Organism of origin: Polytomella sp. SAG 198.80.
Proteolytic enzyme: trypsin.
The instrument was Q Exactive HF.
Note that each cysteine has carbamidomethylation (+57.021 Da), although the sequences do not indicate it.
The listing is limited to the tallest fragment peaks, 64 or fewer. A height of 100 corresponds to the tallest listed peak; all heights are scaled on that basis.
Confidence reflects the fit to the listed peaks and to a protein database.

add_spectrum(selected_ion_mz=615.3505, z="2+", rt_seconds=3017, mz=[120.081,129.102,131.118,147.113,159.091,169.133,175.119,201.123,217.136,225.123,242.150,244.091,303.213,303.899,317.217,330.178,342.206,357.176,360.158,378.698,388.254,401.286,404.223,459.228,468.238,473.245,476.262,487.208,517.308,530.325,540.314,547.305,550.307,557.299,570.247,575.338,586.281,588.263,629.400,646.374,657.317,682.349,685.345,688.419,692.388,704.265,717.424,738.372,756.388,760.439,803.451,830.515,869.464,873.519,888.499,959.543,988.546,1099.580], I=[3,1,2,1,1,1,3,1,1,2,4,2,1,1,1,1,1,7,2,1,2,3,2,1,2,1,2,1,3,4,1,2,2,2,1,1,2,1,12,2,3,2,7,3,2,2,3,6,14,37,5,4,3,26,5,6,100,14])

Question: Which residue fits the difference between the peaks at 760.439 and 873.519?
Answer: The residue mass of leucine or isoleucine (L/I) is 113.084, which matches the gap of 113.080.

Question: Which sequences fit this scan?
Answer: LQDIMVELLR [99%]

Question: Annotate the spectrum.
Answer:
175.12,y1
225.12,b2-NH3
242.15,b2
244.09,int(QD)
357.18,b3
360.16,int(DIM)
401.29,y3
459.23,int(DIMV)
473.25,int(IMVE)
530.33,y4
629.40,y5
682.35,b6-H2O
760.44,y6
873.52,y7
988.55,y8
1099.58,y9-NH3

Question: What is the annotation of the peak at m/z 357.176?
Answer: It is b3 at m/z 357.176: the first 3 residues (LQD), charge 1+.

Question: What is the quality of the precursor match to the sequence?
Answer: The calculated value is m/z 615.3497, and the resulting error is +1.2 ppm.